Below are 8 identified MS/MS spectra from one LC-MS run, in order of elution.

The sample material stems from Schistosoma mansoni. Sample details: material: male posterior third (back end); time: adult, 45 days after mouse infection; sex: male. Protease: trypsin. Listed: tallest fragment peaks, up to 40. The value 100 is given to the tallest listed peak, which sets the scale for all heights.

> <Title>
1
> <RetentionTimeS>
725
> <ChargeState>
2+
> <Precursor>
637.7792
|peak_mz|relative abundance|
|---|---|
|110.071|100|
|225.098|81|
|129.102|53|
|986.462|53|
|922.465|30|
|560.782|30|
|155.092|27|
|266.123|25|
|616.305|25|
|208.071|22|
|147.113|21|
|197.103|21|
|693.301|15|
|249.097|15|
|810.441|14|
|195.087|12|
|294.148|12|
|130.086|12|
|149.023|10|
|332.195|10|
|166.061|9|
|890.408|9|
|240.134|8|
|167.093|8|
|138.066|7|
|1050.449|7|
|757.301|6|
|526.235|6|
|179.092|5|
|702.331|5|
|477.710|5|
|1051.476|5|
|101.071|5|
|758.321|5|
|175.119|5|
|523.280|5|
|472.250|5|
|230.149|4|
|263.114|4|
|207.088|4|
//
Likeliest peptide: SHPPVSNM(ox)DM(ox)K
Est. probability: 90%
Assigned peaks:
110.071,imm. H
129.102,y1-H2O
130.086,y1-NH3
147.113,y1
197.103,a2
207.088,b2-H2O
225.098,b2
230.149,y2-CH4SO
294.148,y2
702.331,b7-NH3
986.462,y9-CH4SO
1050.449,y9

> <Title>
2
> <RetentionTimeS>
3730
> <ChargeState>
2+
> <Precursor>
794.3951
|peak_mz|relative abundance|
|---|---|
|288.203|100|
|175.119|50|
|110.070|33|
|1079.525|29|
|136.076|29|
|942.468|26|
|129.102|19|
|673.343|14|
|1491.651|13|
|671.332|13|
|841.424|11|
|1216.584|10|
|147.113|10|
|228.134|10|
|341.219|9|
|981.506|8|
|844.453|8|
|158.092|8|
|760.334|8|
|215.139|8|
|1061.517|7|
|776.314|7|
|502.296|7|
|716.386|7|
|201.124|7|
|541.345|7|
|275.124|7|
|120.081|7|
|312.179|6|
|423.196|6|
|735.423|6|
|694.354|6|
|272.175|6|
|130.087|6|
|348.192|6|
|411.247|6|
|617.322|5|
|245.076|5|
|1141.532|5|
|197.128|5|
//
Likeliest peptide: LAYVC(cam)HQAVEEIR
Est. probability: 90%
Assigned peaks:
110.070,imm. H
136.076,imm. Y
158.092,y1-NH3
175.119,y1
288.203,y2
348.192,b3
716.386,y6
844.453,y7
981.506,y8
1141.532,y9

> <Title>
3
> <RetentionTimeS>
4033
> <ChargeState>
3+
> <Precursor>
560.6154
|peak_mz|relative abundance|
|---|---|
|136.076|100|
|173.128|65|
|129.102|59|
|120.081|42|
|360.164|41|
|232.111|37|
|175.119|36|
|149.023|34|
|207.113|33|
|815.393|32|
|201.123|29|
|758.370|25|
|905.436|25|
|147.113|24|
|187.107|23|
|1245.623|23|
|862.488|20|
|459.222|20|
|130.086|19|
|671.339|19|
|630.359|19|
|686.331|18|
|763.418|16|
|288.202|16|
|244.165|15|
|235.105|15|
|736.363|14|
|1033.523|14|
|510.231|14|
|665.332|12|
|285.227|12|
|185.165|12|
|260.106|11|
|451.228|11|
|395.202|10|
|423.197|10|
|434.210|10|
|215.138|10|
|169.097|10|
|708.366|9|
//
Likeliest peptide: YASLPDKFSPNESPK
Est. probability: 99%
Assigned peaks:
120.081,imm. F
129.102,y1-H2O
130.086,y1-NH3
136.076,imm. Y
147.113,y1
207.113,a2
235.105,b2
244.165,y2
671.339,y6
758.370,y7
905.436,y8
1033.523,y9
1245.623,y11

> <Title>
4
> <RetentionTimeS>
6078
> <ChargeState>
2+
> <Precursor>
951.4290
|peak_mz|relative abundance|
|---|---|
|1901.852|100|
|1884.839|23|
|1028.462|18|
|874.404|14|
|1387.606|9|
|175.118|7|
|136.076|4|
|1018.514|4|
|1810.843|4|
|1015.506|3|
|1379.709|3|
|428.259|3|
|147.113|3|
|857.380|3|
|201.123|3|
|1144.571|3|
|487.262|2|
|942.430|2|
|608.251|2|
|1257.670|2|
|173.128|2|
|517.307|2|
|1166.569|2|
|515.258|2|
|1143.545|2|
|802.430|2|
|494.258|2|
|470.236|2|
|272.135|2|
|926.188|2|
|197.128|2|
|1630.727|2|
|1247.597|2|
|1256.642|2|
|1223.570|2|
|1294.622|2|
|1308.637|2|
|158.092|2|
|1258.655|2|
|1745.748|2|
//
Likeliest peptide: RDGSVPFDSYVIC(cam)C(cam)AR
Est. probability: 90%
Assigned peaks:
136.076,imm. Y
158.092,y1-NH3
175.118,y1
272.135,b2
487.262,a5
515.258,b5
857.380,b8-NH3
874.404,b8
942.430,parent-H2O++
1028.462,y8
1223.570,b11
1387.606,y11
1630.727,y14
1745.748,y15
1901.852,parent

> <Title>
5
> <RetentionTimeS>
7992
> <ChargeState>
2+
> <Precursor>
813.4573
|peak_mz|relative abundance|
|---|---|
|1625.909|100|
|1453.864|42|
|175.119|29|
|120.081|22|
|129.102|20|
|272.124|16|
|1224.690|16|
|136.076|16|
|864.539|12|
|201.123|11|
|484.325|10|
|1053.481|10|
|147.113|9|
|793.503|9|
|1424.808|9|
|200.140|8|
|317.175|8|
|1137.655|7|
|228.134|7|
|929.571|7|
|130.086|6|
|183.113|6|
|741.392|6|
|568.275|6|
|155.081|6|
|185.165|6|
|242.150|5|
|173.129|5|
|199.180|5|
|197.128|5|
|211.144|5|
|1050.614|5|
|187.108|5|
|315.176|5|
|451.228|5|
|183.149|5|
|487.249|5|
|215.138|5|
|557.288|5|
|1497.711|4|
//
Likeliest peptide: GDVLSSWAGIRPLVR
Est. probability: 90%
Assigned peaks:
175.119,y1
242.150,internal-AGI
272.124,b3
484.325,y4
793.503,y7-NH3
864.539,y8-NH3
1050.614,y9-NH3
1137.655,y10-NH3
1224.690,y11-NH3
1453.864,y13
1625.909,parent

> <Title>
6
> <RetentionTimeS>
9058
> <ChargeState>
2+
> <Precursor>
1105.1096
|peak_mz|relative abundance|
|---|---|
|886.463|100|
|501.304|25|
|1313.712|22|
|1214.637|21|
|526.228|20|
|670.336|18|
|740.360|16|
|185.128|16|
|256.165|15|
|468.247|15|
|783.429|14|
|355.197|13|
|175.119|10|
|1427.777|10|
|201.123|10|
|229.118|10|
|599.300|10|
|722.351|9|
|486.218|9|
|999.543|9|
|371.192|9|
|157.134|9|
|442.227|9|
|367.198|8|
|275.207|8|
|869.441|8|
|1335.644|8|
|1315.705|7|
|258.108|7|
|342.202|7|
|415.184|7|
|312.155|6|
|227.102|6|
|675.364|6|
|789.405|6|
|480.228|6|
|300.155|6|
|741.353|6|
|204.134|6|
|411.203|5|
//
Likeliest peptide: ALAADLDLLVNTIPNSSPEKK
Est. probability: 99%
Assigned peaks:
157.134,a2
185.128,b2
201.123,internal-DL-CO
227.102,internal-PE
229.118,internal-DL
256.165,b3
258.108,internal-AAD
275.207,y2
300.155,internal-ADL
342.202,internal-LDL
355.197,internal-PEK
371.192,internal-LAAD
415.184,internal-ADLD
442.227,b5
501.304,y4
599.300,y11-NH3++
670.336,b7
675.364,y6
783.429,b8
789.405,y7
869.441,y8-NH3
886.463,y8
999.543,y9
1214.637,y11
1313.712,y12

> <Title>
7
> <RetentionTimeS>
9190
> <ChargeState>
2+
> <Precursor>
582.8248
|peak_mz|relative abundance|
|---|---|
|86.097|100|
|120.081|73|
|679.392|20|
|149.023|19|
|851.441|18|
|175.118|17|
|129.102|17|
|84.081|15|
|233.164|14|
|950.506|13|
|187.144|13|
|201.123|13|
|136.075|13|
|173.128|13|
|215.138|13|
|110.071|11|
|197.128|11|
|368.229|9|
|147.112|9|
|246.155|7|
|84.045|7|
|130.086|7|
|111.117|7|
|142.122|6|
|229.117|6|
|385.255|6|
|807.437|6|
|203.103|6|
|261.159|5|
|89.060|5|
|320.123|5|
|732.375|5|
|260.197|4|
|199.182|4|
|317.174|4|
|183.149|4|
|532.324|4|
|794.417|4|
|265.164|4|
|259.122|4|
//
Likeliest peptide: ITVGDFFPLR
Est. probability: 99%
Assigned peaks:
86.097,imm. L/I
120.081,imm. F
173.128,internal-TV-CO
175.118,y1
187.144,a2
197.128,b2-H2O
201.123,internal-TV
215.138,b2
320.123,internal-GDF
368.229,y3-NH3
385.255,y3
532.324,y4
679.392,y5
794.417,y6
851.441,y7
950.506,y8

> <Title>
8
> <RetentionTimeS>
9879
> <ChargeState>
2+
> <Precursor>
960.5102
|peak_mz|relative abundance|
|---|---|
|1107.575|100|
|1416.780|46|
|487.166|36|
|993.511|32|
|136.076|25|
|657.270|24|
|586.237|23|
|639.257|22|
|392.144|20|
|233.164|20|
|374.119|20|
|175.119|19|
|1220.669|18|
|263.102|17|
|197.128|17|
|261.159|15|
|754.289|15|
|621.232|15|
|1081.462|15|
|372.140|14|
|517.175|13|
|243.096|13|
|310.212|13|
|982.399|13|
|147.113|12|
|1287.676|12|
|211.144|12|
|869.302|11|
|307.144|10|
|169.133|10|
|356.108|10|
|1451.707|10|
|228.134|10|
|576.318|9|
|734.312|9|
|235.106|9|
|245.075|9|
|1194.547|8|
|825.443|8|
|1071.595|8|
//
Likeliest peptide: IFDQPVLPSVFSTNSLR
Est. probability: 90%
Assigned peaks:
175.119,y1
233.164,a2
261.159,b2
310.212,internal-PVL
1107.575,y10
1220.669,y11
1416.780,y13